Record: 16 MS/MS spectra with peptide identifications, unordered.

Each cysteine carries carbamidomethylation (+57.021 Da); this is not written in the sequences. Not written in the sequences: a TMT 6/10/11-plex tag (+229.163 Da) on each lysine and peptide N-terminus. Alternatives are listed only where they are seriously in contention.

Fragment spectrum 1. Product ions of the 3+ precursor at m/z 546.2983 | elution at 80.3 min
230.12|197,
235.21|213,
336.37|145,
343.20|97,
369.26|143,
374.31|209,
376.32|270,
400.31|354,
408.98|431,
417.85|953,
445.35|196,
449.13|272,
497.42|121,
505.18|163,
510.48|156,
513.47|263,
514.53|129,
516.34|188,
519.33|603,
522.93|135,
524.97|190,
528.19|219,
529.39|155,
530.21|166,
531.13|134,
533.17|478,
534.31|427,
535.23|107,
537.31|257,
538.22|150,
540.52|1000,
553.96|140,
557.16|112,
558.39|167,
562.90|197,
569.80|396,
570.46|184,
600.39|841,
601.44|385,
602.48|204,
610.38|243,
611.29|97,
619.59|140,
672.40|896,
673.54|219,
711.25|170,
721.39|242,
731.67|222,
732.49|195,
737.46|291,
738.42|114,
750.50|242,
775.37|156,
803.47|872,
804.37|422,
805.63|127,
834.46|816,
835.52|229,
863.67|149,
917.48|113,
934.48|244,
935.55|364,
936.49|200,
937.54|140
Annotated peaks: 417.85 -> y(7)^2, 672.40 -> b(4), 803.47 -> b(5), 600.39 -> y(5), 834.46 -> y(7), 519.33 -> b(7)^2, 804.37 -> b(5)+i, 601.44 -> y(5)+i, 400.31 -> y(3), 737.46 -> y(6), 513.47 -> y(4), 835.52 -> y(7)+i, 673.54 -> b(4)+i, 562.90 -> b(8)^2, 445.35 -> b(2), 558.39 -> b(3), 510.48 -> b(7)-H2O^2, 369.26 -> y(6)^2, 553.96 -> b(8)-H2O^2, 619.59 -> b(9)^2, 738.42 -> y(6)+i
Ranked matches:
#1 TNLNMPHSLPQR, almost certain

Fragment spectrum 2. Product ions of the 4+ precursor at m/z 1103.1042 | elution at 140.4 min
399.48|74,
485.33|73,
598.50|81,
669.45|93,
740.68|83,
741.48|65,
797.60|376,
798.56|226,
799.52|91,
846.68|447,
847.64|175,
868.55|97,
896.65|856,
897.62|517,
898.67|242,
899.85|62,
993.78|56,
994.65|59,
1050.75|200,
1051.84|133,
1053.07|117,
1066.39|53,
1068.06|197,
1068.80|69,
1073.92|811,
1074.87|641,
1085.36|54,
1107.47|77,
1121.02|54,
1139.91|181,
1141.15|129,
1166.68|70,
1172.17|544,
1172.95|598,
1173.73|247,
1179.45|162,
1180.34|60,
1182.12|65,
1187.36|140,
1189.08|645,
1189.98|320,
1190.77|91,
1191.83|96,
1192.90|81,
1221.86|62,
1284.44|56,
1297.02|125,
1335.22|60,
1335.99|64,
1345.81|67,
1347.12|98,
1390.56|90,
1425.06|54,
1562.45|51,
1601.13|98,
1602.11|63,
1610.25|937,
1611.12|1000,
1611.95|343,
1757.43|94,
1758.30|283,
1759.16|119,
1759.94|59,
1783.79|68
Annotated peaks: 1610.25 -> y(27)^2, 896.65 -> b(8), 1073.92 -> y(27)^3, 1189.08 -> b(33)^3, 1172.17 -> y(30)^3, 897.62 -> b(8)+i, 846.68 -> y(5), 797.60 -> b(7), 798.56 -> b(7)+i, 1050.75 -> y(7), 1139.91 -> y(29)^3 or b(32)^3, 847.64 -> y(5)+i, 1051.84 -> y(7)+i, 1601.13 -> y(27)-H2O^2, 1191.83 -> b(11), 1757.43 -> y(30)^2, 669.45 -> b(5), 740.68 -> b(6), 598.50 -> b(4), 1192.90 -> b(11)+i, 399.48 -> b(7)^2, 485.33 -> b(3), 1345.81 -> b(13), 1284.44 -> y(20)^2, 1425.06 -> y(23)^2, 1066.39 -> b(30)^3
Ranked matches:
#1 AIAIAAGVPVVPGTDAPITSLHEAHEFSNTYGFPIIFK, highly likely

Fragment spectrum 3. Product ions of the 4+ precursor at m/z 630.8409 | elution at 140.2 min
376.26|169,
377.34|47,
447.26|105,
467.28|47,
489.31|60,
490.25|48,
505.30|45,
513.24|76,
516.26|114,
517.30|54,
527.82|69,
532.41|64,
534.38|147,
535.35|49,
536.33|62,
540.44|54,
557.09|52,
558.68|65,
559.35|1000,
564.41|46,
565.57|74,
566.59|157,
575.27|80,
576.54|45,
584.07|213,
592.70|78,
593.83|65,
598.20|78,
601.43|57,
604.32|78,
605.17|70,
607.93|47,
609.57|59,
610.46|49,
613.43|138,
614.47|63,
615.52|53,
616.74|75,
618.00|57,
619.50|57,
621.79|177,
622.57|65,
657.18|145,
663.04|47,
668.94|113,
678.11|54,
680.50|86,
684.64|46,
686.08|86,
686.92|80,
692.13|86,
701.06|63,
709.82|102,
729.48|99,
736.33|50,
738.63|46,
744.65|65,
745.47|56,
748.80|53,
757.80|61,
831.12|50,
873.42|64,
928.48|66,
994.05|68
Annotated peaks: 376.26 -> y(1), 534.38 -> y(3), 657.18 -> b(9)^2, 516.26 -> y(3)-H2O, 668.94 -> y(10)^2, 447.26 -> y(2), 729.48 -> b(4), 692.13 -> b(10)-H2O^2, 535.35 -> y(3)+i, 377.34 -> y(1)+i
Ranked matches:
#1 LEQEIQTLESEESQISAK, highly likely

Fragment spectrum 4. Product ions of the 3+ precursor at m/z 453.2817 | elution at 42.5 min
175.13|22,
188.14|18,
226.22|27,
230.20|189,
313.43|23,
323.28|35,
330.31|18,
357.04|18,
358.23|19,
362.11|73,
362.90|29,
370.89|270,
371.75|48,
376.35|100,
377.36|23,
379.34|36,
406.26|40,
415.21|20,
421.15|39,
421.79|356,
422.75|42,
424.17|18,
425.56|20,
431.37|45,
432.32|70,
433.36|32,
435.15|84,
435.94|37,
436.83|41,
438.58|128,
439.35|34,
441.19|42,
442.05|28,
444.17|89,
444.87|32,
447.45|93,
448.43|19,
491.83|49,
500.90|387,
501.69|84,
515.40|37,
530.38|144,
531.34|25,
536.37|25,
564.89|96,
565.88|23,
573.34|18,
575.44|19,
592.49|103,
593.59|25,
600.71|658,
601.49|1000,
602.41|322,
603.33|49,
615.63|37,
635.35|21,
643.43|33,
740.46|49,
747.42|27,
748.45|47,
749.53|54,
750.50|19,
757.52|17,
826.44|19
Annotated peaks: 601.49 -> b(5), 500.90 -> y(7)^2, 602.41 -> b(5)+i, 230.20 -> b(3)^2, 530.38 -> b(4), 376.35 -> y(1), 447.45 -> p-H2O^3, 431.37 -> a(3), 379.34 -> y(4)^2, 531.34 -> b(4)+i, 536.37 -> y(8)^2, 377.36 -> y(1)+i, 757.52 -> y(4)
Ranked matches:
#1 GATAAPQRK, almost certain

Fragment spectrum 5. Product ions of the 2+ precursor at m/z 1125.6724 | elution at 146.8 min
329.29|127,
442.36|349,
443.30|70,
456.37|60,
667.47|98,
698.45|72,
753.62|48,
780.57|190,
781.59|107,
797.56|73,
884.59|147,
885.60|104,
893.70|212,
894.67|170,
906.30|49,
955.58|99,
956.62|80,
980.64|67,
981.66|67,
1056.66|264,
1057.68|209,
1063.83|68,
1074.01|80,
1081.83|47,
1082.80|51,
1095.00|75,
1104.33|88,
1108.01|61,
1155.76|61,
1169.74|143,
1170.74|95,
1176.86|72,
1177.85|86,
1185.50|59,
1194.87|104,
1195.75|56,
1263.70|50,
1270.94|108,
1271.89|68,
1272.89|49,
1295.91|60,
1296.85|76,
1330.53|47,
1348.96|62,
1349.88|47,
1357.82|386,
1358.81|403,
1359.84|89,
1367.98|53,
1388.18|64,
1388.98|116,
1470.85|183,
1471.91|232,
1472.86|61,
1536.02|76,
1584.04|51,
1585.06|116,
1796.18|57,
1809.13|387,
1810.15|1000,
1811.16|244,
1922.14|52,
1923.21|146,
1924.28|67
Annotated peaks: 1358.81 -> y(13)+i, 1809.13 -> y(17), 1357.82 -> y(13), 442.36 -> b(2), 1056.66 -> y(10), 893.70 -> b(6), 1057.68 -> y(10)+i, 780.57 -> b(5), 1470.85 -> y(14), 884.59 -> y(8), 1169.74 -> y(11), 329.29 -> b(1), 1270.94 -> y(12), 781.59 -> b(5)+i, 885.60 -> y(8)+i, 1194.87 -> b(9), 955.58 -> y(9), 667.47 -> b(4), 1170.74 -> y(11)+i, 1177.85 -> b(9)-NH3, 1536.02 -> b(13)-NH3, 797.56 -> y(7), 698.45 -> y(6), 1176.86 -> b(9)-H2O, 443.30 -> b(2)+i, 1063.83 -> b(8)-H2O, 1271.89 -> y(12)+i, 980.64 -> b(7), 1348.96 -> b(11)-H2O, 1295.91 -> b(10), 456.37 -> y(4), 1195.75 -> b(9)+i, 1922.14 -> y(18), 1584.04 -> y(15), 1081.83 -> b(8)
Ranked matches:
#1 VLPQLISTITASVQNPALR, almost certain

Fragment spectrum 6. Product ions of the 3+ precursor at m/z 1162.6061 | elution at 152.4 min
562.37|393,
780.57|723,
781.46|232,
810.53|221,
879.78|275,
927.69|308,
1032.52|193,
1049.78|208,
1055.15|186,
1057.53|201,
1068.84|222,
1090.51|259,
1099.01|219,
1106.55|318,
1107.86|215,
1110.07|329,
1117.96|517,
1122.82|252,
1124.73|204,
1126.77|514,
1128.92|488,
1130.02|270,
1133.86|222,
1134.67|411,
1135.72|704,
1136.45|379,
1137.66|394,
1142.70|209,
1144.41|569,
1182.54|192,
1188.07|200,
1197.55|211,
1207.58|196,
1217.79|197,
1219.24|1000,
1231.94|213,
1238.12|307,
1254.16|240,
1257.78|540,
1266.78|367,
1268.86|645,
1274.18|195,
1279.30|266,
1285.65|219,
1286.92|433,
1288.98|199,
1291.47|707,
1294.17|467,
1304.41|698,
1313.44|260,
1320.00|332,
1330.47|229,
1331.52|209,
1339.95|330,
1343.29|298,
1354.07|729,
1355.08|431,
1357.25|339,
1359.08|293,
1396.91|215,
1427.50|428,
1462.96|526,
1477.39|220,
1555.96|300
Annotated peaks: 1219.24 -> b(21)^2, 1354.07 -> b(24)^2, 780.57 -> y(4), 1304.41 -> b(23)^2, 1268.86 -> b(22)^2, 1462.96 -> b(26)^2, 1427.50 -> b(25)^2, 562.37 -> y(2), 1320.00 -> y(23)^2, 1106.55 -> y(8), 927.69 -> b(14)^2, 1555.96 -> b(27)^2, 879.78 -> y(5), 1090.51 -> b(18)^2, 1254.16 -> y(22)-H2O^2, 781.46 -> y(4)+i, 1049.78 -> y(7), 1124.73 -> b(7), 1032.52 -> y(7)-NH3, 1055.15 -> b(17)^2
Ranked matches:
#1 WSACNIYSTQNEVAAALAEAGVAVFAWK, highly likely

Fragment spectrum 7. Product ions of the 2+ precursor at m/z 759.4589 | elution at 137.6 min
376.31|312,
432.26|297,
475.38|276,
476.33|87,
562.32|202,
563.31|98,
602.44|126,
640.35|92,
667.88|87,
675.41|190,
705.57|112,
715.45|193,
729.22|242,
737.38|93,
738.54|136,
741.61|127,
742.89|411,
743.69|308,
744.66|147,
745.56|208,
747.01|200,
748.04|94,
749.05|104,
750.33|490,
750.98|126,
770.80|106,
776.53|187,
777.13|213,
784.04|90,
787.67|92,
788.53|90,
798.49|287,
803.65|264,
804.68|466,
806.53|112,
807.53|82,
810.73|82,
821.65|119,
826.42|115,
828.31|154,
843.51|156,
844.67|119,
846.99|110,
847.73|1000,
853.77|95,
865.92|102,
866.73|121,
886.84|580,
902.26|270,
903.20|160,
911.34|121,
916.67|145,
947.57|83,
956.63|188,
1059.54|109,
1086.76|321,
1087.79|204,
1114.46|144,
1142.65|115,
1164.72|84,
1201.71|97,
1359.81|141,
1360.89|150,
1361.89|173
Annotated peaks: 750.33 -> p-H2O^2, 1086.76 -> y(7), 376.31 -> y(1), 432.26 -> b(2), 803.65 -> y(4), 1087.79 -> y(7)+i, 562.32 -> y(2), 715.45 -> b(5), 675.41 -> y(3), 956.63 -> b(7), 843.51 -> b(6), 916.67 -> y(5), 602.44 -> b(4), 826.42 -> b(6)-NH3, 1142.65 -> b(8), 563.31 -> y(2)+i, 1201.71 -> y(8)
Ranked matches:
#1 SDGLLQLWK, almost certain

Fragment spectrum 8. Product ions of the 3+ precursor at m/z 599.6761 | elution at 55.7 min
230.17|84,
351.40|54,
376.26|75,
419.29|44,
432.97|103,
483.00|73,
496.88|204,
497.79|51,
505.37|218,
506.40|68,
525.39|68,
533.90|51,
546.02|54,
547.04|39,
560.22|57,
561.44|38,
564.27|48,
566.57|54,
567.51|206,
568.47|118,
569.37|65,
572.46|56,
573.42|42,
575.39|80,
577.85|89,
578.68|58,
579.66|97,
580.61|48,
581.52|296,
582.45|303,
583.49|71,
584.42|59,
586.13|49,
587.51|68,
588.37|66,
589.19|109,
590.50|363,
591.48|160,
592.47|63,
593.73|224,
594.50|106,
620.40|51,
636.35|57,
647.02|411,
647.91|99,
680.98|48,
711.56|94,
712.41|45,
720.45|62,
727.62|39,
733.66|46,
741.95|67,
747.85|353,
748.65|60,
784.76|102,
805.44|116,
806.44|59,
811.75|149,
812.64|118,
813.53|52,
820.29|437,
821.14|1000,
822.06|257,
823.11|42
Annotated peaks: 647.02 -> b(7)^2, 593.73 -> p-H2O^3, 505.37 -> y(2), 496.88 -> b(4)^2, 805.44 -> y(5), 589.19 -> b(6)^2, 432.97 -> b(3)^2, 711.56 -> b(8)^2, 376.26 -> y(1), 506.40 -> y(2)+i, 525.39 -> b(5)^2, 806.44 -> y(5)+i, 620.40 -> y(3), 727.62 -> y(8)^2
Ranked matches:
#1 NKYQGQDEK, almost certain

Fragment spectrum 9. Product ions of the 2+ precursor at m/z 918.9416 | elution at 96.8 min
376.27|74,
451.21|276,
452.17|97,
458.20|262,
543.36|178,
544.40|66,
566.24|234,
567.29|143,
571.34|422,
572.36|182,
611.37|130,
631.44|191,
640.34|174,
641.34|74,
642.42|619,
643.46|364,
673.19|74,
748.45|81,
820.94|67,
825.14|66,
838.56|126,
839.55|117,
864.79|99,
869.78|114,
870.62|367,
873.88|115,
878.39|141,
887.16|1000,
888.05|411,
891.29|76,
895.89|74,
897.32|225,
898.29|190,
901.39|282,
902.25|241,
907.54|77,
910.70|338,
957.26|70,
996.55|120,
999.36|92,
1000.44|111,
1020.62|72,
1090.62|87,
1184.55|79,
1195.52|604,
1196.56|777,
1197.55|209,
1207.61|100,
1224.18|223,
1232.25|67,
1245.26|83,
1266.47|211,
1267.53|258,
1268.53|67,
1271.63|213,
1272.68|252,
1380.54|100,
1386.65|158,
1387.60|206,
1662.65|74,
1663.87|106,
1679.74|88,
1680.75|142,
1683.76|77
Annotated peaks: 642.42 -> b(4), 1195.52 -> y(10), 571.34 -> b(3), 451.21 -> y(3), 458.20 -> b(2), 566.24 -> y(4), 1271.63 -> b(10), 1266.47 -> y(11), 572.36 -> b(3)+i, 543.36 -> a(3), 1386.65 -> b(11), 838.56 -> b(6), 996.55 -> b(8), 452.17 -> y(3)+i, 999.36 -> y(8), 907.54 -> b(7)-H2O, 1662.65 -> b(13)
Ranked matches:
#1 NNLAPVSACDDFER, almost certain

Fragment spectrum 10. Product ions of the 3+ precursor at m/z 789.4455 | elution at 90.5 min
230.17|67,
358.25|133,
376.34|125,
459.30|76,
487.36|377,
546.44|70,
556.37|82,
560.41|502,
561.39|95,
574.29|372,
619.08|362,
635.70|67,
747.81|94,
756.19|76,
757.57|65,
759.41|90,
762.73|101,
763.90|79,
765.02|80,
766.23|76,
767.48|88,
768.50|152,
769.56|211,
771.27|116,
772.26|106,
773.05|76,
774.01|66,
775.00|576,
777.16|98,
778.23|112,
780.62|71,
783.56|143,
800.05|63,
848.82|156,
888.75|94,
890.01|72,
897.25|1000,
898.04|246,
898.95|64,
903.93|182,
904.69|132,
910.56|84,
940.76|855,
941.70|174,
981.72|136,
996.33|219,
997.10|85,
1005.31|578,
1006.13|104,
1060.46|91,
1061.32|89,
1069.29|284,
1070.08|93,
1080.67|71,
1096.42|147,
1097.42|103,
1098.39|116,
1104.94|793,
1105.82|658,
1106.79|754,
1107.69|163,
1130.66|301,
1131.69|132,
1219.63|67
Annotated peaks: 897.25 -> y(15)^2, 940.76 -> y(16)^2, 1005.31 -> y(17)^2, 560.41 -> y(3), 487.36 -> b(2), 574.29 -> b(3), 619.08 -> b(10)^2, 1130.66 -> y(8), 996.33 -> b(17)^2 or y(17)-H2O^2, 903.93 -> b(15)^2, 848.82 -> y(14)^2, 768.50 -> b(5) or y(5)-NH3, 783.56 -> p-H2O^3, 358.25 -> b(1), 1131.69 -> y(8)+i, 376.34 -> y(1), 561.39 -> y(3)+i, 767.48 -> y(5)-H2O, 910.56 -> b(7), 556.37 -> b(3)-H2O, 459.30 -> a(2), 1080.67 -> b(9), 546.44 -> a(3), 1219.63 -> b(10)-NH3, 800.05 -> y(13)^2
Ranked matches:
#1 QESPPAAAVRPFTPQPSK, almost certain

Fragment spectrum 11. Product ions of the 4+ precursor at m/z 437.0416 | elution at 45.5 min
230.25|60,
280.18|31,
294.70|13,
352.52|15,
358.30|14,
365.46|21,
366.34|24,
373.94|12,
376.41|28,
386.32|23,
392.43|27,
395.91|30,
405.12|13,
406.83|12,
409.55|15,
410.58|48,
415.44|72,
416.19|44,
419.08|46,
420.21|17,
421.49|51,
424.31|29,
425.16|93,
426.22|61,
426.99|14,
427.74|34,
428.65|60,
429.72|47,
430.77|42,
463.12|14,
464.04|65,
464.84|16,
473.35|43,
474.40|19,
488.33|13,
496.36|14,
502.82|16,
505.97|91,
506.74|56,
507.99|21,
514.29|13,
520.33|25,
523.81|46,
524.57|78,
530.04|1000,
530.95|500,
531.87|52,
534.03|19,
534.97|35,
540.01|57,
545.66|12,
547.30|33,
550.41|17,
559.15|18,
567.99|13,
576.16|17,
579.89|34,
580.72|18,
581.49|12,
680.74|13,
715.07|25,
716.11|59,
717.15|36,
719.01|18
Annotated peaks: 425.16 -> b(6)^3, 473.35 -> y(2), 579.89 -> y(7)^2, 376.41 -> y(1), 474.40 -> y(2)+i
Ranked matches:
#1 KGSSPKPK, highly likely

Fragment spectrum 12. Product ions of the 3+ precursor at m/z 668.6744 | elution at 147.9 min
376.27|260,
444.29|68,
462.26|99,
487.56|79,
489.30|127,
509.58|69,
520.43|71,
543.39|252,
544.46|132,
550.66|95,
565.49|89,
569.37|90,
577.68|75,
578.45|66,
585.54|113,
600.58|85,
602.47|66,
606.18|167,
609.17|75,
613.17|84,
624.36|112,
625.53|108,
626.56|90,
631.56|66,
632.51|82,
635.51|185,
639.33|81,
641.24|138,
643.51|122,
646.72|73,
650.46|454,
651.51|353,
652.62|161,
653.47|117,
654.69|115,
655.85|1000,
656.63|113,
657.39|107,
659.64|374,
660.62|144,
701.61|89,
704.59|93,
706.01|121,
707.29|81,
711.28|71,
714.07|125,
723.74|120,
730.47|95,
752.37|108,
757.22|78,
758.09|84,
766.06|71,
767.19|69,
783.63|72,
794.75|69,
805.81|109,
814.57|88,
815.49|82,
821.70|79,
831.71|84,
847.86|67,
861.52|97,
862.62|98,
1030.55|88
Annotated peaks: 752.37 -> b(4), 861.52 -> y(7), 814.57 -> y(13)^2, 1030.55 -> b(6), 639.33 -> b(3)
Ranked matches:
#1 FDFIYDLFEHVSSR, highly likely

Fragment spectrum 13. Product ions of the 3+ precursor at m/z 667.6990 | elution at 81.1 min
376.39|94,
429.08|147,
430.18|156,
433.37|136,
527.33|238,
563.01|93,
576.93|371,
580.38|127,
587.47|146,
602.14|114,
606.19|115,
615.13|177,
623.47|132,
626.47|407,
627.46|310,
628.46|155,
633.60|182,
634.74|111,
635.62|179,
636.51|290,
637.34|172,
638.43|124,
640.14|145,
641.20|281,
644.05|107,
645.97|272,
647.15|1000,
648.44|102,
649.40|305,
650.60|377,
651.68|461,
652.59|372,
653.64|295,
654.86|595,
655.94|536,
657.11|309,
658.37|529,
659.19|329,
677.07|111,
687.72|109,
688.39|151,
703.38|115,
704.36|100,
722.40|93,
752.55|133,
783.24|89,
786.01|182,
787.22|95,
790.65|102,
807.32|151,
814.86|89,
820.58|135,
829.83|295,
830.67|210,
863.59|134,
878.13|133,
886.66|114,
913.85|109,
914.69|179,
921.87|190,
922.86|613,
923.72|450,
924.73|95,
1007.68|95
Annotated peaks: 829.83 -> y(15)^2, 430.18 -> b(2), 1007.68 -> b(7), 722.40 -> y(13)^2
Ranked matches:
#1 ISQSTFNNPRPGQLGR, highly likely

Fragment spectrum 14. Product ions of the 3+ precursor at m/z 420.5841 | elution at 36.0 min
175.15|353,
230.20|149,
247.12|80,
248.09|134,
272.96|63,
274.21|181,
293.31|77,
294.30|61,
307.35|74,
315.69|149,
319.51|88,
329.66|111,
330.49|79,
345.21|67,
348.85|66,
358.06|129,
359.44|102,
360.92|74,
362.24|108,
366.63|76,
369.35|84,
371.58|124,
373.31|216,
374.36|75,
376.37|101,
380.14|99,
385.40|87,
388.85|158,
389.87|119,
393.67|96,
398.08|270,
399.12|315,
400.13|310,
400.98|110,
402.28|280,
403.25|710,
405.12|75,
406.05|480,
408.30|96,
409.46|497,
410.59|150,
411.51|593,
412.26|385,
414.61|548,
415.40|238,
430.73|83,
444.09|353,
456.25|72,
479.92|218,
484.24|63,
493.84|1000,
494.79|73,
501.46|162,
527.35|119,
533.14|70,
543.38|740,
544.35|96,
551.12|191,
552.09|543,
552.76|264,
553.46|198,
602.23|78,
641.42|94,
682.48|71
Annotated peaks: 493.84 -> b(7)^2, 543.38 -> b(8)^2, 414.61 -> p-H2O^3, 175.15 -> y(1), 444.09 -> b(6)^2, 373.31 -> y(3), 274.21 -> y(2), 501.46 -> y(4), 527.35 -> b(3)-NH3, 329.66 -> b(4)^2, 602.23 -> y(5), 374.36 -> y(3)+i, 456.25 -> b(2)-NH3
Ranked matches:
#1 RSANTQVVR, almost certain

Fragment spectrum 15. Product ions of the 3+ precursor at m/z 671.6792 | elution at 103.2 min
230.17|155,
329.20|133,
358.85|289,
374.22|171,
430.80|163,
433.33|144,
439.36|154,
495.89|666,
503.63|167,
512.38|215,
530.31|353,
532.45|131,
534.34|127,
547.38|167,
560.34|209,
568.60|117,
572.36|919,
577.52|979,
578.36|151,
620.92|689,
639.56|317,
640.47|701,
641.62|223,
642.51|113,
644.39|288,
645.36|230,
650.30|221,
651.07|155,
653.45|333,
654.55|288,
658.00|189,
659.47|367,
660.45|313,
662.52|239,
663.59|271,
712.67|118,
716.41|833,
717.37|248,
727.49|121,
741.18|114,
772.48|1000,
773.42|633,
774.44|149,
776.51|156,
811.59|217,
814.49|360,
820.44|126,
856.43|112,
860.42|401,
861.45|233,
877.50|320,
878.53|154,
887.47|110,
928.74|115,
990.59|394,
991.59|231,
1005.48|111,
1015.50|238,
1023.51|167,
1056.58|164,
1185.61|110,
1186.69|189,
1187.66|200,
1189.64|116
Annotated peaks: 577.52 -> b(7)^2, 716.41 -> y(7), 640.47 -> b(9)-H2O^2, 620.92 -> b(8)^2, 860.42 -> y(9), 990.59 -> b(6), 877.50 -> b(5), 358.85 -> y(7)^2, 717.37 -> y(7)+i, 861.45 -> y(9)+i, 991.59 -> b(6)+i, 512.38 -> y(10)^2, 374.22 -> y(3), 1023.51 -> y(10), 430.80 -> y(9)^2, 878.53 -> b(5)+i, 532.45 -> y(5), 820.44 -> b(13)^2, 856.43 -> b(14)^2, 1005.48 -> y(10)-H2O
Ranked matches:
#1 YLNEQLYSGPSSAAQR, highly likely

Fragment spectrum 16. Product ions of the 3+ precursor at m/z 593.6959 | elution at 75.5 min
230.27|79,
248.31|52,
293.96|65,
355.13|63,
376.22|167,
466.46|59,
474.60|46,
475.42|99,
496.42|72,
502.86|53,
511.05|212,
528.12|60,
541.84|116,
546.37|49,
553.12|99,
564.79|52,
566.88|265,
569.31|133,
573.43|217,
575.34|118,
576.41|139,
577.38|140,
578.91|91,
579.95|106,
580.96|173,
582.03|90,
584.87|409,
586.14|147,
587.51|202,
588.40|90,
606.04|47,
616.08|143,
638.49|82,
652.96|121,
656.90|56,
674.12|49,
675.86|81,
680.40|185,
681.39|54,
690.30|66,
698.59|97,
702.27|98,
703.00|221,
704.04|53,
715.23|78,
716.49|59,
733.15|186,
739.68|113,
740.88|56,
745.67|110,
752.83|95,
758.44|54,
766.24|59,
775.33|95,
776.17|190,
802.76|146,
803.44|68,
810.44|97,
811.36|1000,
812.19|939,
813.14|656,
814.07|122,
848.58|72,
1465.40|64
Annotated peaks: 587.51 -> b(1), 376.22 -> y(1), 652.96 -> b(8)^2, 745.67 -> b(3), 579.95 -> b(7)-H2O^2, 553.12 -> y(8)^2 or b(6)^2, 475.42 -> y(2), 702.27 -> b(9)^2, 588.40 -> b(1)+i, 848.58 -> y(6), 466.46 -> b(4)^2
Ranked matches:
#1 KSAWSSAQVK, highly likely

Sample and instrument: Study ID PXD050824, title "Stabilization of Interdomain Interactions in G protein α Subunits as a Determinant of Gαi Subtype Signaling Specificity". Species of origin: Homo sapiens. The sample was digested using trypsin. The spectra come from Orbitrap Fusion, and fragmentation was by CID. Fragments were measured at unit resolution, so match them within 0.5 m/z.